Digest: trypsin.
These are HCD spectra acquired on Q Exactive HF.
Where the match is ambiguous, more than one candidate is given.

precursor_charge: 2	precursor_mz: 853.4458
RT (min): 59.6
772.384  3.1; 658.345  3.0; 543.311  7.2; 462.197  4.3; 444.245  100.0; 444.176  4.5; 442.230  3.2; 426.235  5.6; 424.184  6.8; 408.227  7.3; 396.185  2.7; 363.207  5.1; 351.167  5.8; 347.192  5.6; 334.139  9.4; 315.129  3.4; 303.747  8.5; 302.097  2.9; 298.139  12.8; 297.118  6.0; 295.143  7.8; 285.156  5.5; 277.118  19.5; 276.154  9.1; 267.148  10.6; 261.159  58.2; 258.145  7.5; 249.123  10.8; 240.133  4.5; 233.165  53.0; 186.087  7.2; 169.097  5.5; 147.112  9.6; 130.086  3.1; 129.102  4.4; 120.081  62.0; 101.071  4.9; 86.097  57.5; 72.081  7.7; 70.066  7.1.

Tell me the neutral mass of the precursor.
(m/z − 1.00728) × 2 = 1704.877 Da.

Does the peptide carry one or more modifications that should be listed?
Nope.

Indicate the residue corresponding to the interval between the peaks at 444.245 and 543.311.
The difference is 99.066, which corresponds to valine (V), residue mass 99.068.

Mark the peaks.
147.112 = y1 +K; 276.154 = y2 +E; 347.192 = y3 +A; 444.245 = y4 +P; 543.311 = y5 +V; 658.345 = y6 +D; 772.384 = y7 +N; 261.159 = b2 +IF; 408.227 = b3 +F; 129.102 = y1-H2O; 130.086 = y1-NH3; 258.145 = y2-H2O; 426.235 = y4-H2O; 233.165 = a2; 169.097 = int. PA; 186.087 = int. GQ; 249.123 = int. FE-CO; 267.148 = int. FF-CO; 277.118 = int. FE; 285.156 = int. GQV; 295.143 = int. FF; 297.118 = int. EGQ-H2O; 298.139 = int. PAE; 315.129 = int. EGQ; 334.139 = int. FEG; 424.184 = int. FFE; 442.230 = int. VIND; 462.197 = int. FEGQ; 70.066 = imm P; 72.081 = imm V; 86.097 = imm L/I; 101.071 = imm Q; 120.081 = imm F

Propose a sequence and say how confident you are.
IFFEGQVINDVPAEK (99%)